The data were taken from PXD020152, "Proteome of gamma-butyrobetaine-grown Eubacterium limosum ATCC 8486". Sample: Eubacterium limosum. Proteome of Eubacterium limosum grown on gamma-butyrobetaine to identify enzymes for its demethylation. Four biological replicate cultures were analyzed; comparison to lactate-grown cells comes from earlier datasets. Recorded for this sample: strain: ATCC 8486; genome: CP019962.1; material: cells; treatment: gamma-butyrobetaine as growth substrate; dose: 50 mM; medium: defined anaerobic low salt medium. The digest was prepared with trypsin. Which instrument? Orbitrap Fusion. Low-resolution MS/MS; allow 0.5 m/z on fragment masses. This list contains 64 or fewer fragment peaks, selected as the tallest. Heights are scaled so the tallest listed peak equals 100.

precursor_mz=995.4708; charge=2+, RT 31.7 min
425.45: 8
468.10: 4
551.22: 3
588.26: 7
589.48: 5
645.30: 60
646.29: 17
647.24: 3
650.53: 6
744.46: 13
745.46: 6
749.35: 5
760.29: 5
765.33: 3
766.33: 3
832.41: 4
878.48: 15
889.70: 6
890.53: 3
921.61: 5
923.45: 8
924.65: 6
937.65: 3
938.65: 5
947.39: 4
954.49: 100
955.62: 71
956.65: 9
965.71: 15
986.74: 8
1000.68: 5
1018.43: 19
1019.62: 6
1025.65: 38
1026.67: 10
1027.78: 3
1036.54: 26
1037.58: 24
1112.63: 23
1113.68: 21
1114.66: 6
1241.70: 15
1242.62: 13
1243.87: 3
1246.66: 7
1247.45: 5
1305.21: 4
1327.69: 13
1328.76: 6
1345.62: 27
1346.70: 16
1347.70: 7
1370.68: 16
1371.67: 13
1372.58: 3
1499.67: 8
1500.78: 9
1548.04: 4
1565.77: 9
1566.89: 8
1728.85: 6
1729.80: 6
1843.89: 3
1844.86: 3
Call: IDVYEEESAPLVGYYDK
Posterior probability: 0.99
Mods: none | Formula: C91H132N18O32 | Theoretical neutral mass: 1988.9255 Da | Precursor mass error: +0.8 ppm | Cleavages seen: 12 of 16 | Source protein: Adenylate kinase (adk, A0AAC9QT25) | Residues: 172-188
Matched peaks:
m/z 954.49: y8+
m/z 955.62: y8+ isotope
m/z 645.30: y5+
m/z 1025.65: y9+
m/z 1345.62: b12+
m/z 1036.54: b9+
m/z 1112.63: y10+
m/z 1018.43: b9-H2O+
m/z 646.29: y5+ isotope
m/z 1370.68: y12+
m/z 1346.70: b12+ isotope
m/z 1241.70: y11+
m/z 878.48: b7+
m/z 1371.67: y12+ isotope
m/z 1327.69: b12-H2O+
m/z 1242.62: y11+ isotope
m/z 744.46: y6+
m/z 1026.67: y9+ isotope
m/z 1565.77: b14+
m/z 1500.78: y13+ isotope
m/z 1566.89: b14+ isotope
m/z 425.45: y3+
m/z 986.74: prec-H2O++
m/z 1499.67: y13+
m/z 588.26: y4+
m/z 1246.66: b11+
m/z 1019.62: b9-H2O+ isotope
m/z 1729.80: b15+ isotope
m/z 1728.85: b15+
m/z 745.46: y6+ isotope
m/z 1328.76: b12-H2O+ isotope
m/z 749.35: b6+
m/z 947.39: b8-H2O+
m/z 1844.86: b16+ isotope
m/z 1843.89: b16+